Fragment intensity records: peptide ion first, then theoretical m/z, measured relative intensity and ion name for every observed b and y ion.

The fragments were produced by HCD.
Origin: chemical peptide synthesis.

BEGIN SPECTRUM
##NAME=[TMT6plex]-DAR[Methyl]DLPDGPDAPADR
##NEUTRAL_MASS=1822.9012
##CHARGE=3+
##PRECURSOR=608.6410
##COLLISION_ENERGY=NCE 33
* 513.775 ... 100 "b7 2+"
* 529.273 ... 47 "y5"
* 175.119 ... 43 "y1"
* 648.325 ... 41 "b10 2+"
* 351.193 ... 35 "b4 2+"
* 798.374 ... 33 "y8"
* 345.197 ... 14 "b1"
* 458.236 ... 10 "y4"
* 683.844 ... 10 "b11 2+"
* 741.353 ... 10 "y7"
* 505.731 ... 9 "y10 2+"
* 825.402 ... 8 "b14 2+"
* 407.735 ... 7 "b5 2+"
* 740.363 ... 7 "y14 2+"
* 542.285 ... 5 "b8 2+"
* 1010.454 ... 5 "y10"
* 371.180 ... 4 "y7 2+"
* 293.679 ... 3 "b3 2+"
* 644.300 ... 3 "y6"
* 913.401 ... 3 "y9"
* 701.378 ... 2 "b4"
* 1123.538 ... 2 "y11"
* 290.146 ... 1 "y2"
* 416.234 ... 1 "b2"
* 456.261 ... 1 "b6 2+"
* 590.812 ... 1 "b9 2+"
* 767.889 ... 1 "b13 2+"
* 1026.542 ... 1 "b7"
END SPECTRUM

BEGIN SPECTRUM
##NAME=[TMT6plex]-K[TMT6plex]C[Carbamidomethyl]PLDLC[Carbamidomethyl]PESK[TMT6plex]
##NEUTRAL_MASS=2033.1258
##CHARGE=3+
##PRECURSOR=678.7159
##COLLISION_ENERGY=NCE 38
* 536.815 ... 100 "b5 2+"
* 689.403 ... 47 "y4"
* 463.308 ... 23 "y2"
* 593.357 ... 16 "b6 2+"
* 673.372 ... 14 "b7 2+"
* 374.233 ... 12 "b2 2+"
* 592.350 ... 10 "y3"
* 849.434 ... 9 "y5"
* 376.276 ... 8 "y1"
* 479.301 ... 8 "b4 2+"
* 345.205 ... 7 "y4 2+"
* 962.518 ... 7 "y6"
* 1072.623 ... 7 "b5"
* 587.428 ... 5 "b1"
* 294.218 ... 3 "b1 2+"
* 422.759 ... 3 "b3 2+"
* 747.459 ... 3 "b2"
* 1077.545 ... 3 "y7"
* 425.221 ... 2 "y5 2+"
* 1185.707 ... 2 "b6"
* 786.420 ... 1 "b9 2+"
* 957.596 ... 1 "b4"
* 1287.682 ... 1 "y9"
END SPECTRUM

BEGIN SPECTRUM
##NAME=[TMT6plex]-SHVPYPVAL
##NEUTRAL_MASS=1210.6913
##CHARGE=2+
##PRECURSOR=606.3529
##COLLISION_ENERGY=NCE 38
* 553.330 ... 100 "b3"
* 407.226 ... 54 "b5 2+"
* 454.261 ... 53 "b2"
* 813.446 ... 34 "b5"
* 325.695 ... 21 "b4 2+"
* 399.260 ... 12 "y4"
* 203.139 ... 7 "y2"
* 317.202 ... 6 "b1"
* 455.753 ... 6 "b6 2+"
* 650.382 ... 6 "b4"
* 132.102 ... 4 "y1"
* 505.287 ... 3 "b7 2+"
* 302.207 ... 1 "y3"
* 562.324 ... 1 "y5"
END SPECTRUM

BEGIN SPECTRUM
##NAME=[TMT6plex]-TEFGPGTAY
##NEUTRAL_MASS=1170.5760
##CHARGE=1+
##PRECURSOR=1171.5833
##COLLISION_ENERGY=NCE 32
* 460.260 ... 100 "b2"
* 664.350 ... 85 "b4"
* 607.329 ... 77 "b3"
* 919.472 ... 38 "b7"
* 818.425 ... 26 "b6"
* 990.509 ... 24 "b8"
* 331.218 ... 23 "b1"
* 508.240 ... 17 "y5"
* 565.262 ... 7 "y6"
* 761.403 ... 6 "b5"
* 712.330 ... 3 "y7"
* 253.118 ... 1 "y2"
* 354.166 ... 1 "y3"
END SPECTRUM

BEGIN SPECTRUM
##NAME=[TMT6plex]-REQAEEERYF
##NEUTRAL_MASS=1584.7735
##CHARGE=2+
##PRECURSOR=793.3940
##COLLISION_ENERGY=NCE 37
* 614.293 ... 100 "y4"
* 972.495 ... 94 "b6"
* 629.323 ... 76 "b8 2+"
* 1101.537 ... 63 "b7"
* 1200.517 ... 50 "y9"
* 743.336 ... 45 "y5"
* 485.251 ... 41 "y3"
* 843.452 ... 41 "b5"
* 1071.474 ... 41 "y8"
* 551.272 ... 32 "b7 2+"
* 386.271 ... 30 "b1"
* 943.416 ... 25 "y7"
* 872.378 ... 24 "y6"
* 486.751 ... 20 "b6 2+"
* 515.314 ... 20 "b2"
END SPECTRUM

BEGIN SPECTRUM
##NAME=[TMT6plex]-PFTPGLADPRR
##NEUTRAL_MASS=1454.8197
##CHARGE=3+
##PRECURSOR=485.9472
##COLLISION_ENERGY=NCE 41
* 214.640 ... 100 "y3 2+"
* 175.119 ... 37 "y1"
* 474.291 ... 22 "b2"
* 575.339 ... 21 "b3"
* 428.273 ... 19 "y3"
* 729.413 ... 12 "b5"
* 1028.561 ... 6 "b8"
* 441.251 ... 3 "y8 2+"
* 881.495 ... 3 "y8"
* 166.114 ... 2 "y2 2+"
* 842.497 ... 2 "b6"
* 327.223 ... 1 "b1"
* 331.220 ... 1 "y2"
* 614.337 ... 1 "y5"
* 913.534 ... 1 "b7"
END SPECTRUM

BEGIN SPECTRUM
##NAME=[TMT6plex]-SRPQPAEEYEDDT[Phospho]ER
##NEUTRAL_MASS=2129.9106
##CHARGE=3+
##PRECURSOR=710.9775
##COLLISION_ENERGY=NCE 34
* 766.365 ... 100 "b11 2+"
* 823.878 ... 61 "b12 2+"
* 175.119 ... 51 "y1"
* 304.162 ... 46 "y2"
* 562.799 ... 42 "b8 2+"
* 708.852 ... 34 "b10 2+"
* 644.330 ... 32 "b9 2+"
* 498.277 ... 25 "b7 2+"
* 433.756 ... 12 "b6 2+"
* 698.415 ... 8 "b4"
* 237.155 ... 7 "b2 2+"
* 349.711 ... 7 "b4 2+"
* 473.303 ... 5 "b2"
* 1124.590 ... 5 "b8"
* 285.682 ... 4 "b3 2+"
* 570.356 ... 4 "b3"
* 600.203 ... 4 "y4"
* 317.202 ... 3 "b1"
END SPECTRUM

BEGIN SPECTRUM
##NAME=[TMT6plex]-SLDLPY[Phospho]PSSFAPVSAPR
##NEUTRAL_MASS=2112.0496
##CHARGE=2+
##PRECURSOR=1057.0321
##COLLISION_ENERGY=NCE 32
* 545.313 ... 100 "b3"
* 658.397 ... 55 "b4"
* 1455.667 ... 29 "y13"
* 1568.751 ... 18 "y14"
* 626.362 ... 17 "y6"
* 272.172 ... 14 "y2"
* 317.202 ... 12 "b1"
* 1115.584 ... 12 "y11"
* 998.480 ... 9 "b6"
* 430.286 ... 8 "b2"
* 430.241 ... 7 "y4"
* 697.399 ... 7 "y7"
* 343.209 ... 5 "y3"
* 1487.702 ... 5 "b11"
* 728.337 ... 4 "y13 2+"
* 844.468 ... 4 "y8"
* 175.119 ... 3 "y1"
* 755.450 ... 3 "b5"
* 931.500 ... 3 "y9"
* 1683.778 ... 3 "y15"
* 784.879 ... 2 "y14 2+"
* 1416.665 ... 1 "b10"
* 1796.862 ... 1 "y16"
END SPECTRUM

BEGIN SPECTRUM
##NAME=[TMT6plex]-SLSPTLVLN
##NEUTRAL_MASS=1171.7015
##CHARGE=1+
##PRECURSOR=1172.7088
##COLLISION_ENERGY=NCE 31
* 927.571 ... 100 "b7"
* 828.503 ... 84 "b6"
* 517.318 ... 63 "b3"
* 1040.655 ... 45 "b8"
* 715.419 ... 39 "b5"
* 430.286 ... 24 "b2"
* 317.202 ... 11 "b1"
* 656.398 ... 6 "y6"
* 743.430 ... 2 "y7"
* 246.145 ... 1 "y2"
END SPECTRUM

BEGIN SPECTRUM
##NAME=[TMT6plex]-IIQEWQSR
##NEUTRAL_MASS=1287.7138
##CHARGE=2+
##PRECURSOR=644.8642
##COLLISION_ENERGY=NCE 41
* 713.440 ... 100 "b4"
* 343.254 ... 94 "b1"
* 175.119 ... 68 "y1"
* 584.397 ... 68 "b3"
* 456.338 ... 63 "b2"
* 576.289 ... 58 "y4"
* 946.474 ... 49 "y7"
* 833.390 ... 24 "y6"
* 262.151 ... 17 "y2"
* 705.331 ... 14 "y5"
* 899.519 ... 13 "b5"
* 390.210 ... 11 "y3"
* 1027.577 ... 5 "b6"
END SPECTRUM

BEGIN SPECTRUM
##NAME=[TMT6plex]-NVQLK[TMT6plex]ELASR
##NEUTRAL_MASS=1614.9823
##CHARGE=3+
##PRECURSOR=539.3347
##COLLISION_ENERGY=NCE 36
* 585.866 ... 100 "b6 2+"
* 721.443 ... 59 "b9 2+"
* 175.119 ... 57 "y1"
* 677.927 ... 55 "b8 2+"
* 642.408 ... 51 "b7 2+"
* 521.345 ... 37 "b5 2+"
* 446.272 ... 35 "y4"
* 636.896 ... 30 "y9 2+"
* 344.213 ... 29 "b1"
* 571.340 ... 24 "b3"
* 443.282 ... 21 "b2"
* 587.361 ... 18 "y8 2+"
* 523.332 ... 16 "y7 2+"
* 575.315 ... 10 "y5"
* 333.188 ... 8 "y3"
* 684.424 ... 8 "b4"
* 262.151 ... 7 "y2"
* 466.790 ... 7 "y6 2+"
* 932.573 ... 4 "y6"
* 1045.657 ... 4 "y7"
* 1173.715 ... 2 "y8"
END SPECTRUM